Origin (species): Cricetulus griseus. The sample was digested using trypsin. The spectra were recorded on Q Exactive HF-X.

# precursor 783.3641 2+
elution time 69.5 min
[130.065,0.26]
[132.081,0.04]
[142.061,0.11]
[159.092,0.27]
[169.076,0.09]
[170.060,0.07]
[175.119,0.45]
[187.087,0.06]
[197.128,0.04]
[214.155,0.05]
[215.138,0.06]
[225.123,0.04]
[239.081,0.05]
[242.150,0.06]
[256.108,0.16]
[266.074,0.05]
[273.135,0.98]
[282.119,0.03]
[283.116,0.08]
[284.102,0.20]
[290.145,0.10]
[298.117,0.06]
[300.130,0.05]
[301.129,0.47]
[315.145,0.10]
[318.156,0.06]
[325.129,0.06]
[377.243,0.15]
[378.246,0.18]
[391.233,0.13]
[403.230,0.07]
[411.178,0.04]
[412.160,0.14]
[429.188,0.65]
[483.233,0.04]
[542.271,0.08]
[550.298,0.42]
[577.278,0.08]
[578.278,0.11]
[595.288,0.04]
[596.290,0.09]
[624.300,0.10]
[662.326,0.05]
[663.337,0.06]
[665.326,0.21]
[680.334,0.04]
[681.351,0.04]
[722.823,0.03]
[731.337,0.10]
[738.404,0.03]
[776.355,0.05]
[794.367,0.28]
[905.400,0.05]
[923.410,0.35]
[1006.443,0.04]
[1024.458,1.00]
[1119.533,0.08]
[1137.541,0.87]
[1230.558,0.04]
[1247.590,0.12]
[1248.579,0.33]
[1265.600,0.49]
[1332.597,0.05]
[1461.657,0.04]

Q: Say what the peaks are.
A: 159.092 is imm W, 175.119 is y1, 197.128 is int LT-18, 214.155 is int QL-28, 215.138 is int LT, 242.150 is int QL, 273.135 is a2, 283.116 is b2-18, 284.102 is b2-17, 290.145 is y2, 301.129 is b2, 315.145 is int WQ, 403.230 is y3, 411.178 is b3-18, 412.160 is b3-17, 429.188 is b3, 542.271 is b4, 550.298 is y4, 624.300 is y10-18(2+), 665.326 is y5, 776.355 is y6-18, 794.367 is y6, 905.400 is y7-18, 923.410 is y7, 1006.443 is y8-18, 1024.458 is y8, 1119.533 is y9-18, 1137.541 is y9, 1247.590 is y10-18, 1248.579 is y10-17, 1265.600 is y10

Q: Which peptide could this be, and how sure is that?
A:
- NWQLTEEDFLN(+0.98)R (almost certain, 99%)

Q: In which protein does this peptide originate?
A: Solute carrier family 7 (cationic amino acid transporter, y+ system), member 1 (Slc7a1, A0A8C2QLB8), residues 223 to 234; the same sequence is also encoded elsewhere (other genes: 1).

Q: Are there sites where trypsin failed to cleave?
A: Zero.